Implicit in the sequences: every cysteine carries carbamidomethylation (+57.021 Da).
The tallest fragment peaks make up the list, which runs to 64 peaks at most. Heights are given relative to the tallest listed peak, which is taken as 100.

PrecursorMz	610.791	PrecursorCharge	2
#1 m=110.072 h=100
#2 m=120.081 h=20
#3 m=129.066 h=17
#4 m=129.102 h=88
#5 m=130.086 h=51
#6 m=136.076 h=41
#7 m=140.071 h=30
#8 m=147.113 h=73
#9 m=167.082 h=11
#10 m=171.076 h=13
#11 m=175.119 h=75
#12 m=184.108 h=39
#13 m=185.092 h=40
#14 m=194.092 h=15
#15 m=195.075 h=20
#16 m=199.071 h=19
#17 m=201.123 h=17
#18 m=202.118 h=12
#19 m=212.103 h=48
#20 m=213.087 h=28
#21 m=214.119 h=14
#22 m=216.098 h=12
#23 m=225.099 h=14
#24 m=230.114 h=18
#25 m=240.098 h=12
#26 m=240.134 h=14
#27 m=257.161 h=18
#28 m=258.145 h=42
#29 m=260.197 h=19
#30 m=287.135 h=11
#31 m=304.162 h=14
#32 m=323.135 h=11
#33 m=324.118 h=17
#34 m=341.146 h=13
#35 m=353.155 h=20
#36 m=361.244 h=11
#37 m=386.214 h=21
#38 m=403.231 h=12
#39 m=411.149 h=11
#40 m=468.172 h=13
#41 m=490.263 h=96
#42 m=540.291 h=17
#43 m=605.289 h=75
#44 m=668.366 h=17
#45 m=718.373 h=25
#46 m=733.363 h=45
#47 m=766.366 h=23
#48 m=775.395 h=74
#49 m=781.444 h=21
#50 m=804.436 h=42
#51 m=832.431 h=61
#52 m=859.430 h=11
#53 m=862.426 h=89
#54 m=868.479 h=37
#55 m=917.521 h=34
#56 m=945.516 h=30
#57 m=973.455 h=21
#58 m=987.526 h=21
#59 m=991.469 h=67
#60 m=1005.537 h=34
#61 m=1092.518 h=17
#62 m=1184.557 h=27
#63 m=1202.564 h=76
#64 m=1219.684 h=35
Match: QTESGLDSVER (99%)
Modifications: none
Chemical formula: C48H81N15O22
Share of listed intensity explained: 36%
Backbone bonds with an ion: 10 of 10
Assigned peaks: 175.119 -> y1; 304.162 -> y2; 403.231 -> y3; 490.263 -> y4; 605.289 -> y5; 718.373 -> y6; 775.395 -> y7; 862.426 -> y8; 991.469 -> y9; 1092.518 -> y10; 230.114 -> b2; 287.135 -> y2-NH3; 973.455 -> y9-H2O; 212.103 -> b2-H2O; 213.087 -> b2-NH3; 341.146 -> b3-H2O; 202.118 -> a2; 240.134 -> int(SGL-H2O); 258.145 -> int(SGL)

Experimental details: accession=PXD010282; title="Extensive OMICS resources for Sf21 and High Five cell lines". The study's record names Spodoptera frugiperda and Trichoplusia ni. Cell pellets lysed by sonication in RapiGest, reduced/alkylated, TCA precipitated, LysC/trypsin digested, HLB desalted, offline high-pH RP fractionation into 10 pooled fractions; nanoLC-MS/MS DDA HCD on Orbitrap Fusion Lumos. Recorded for this sample: strain: Sf21; material: cells; extract: tryptic peptides, high pH reversed-phase prefractionated; method: MaxQuant Andromeda peak list, HCD FTMS. The peptides result from digestion with trypsin. Charge deconvolution was applied to those fragments whose charge was readable.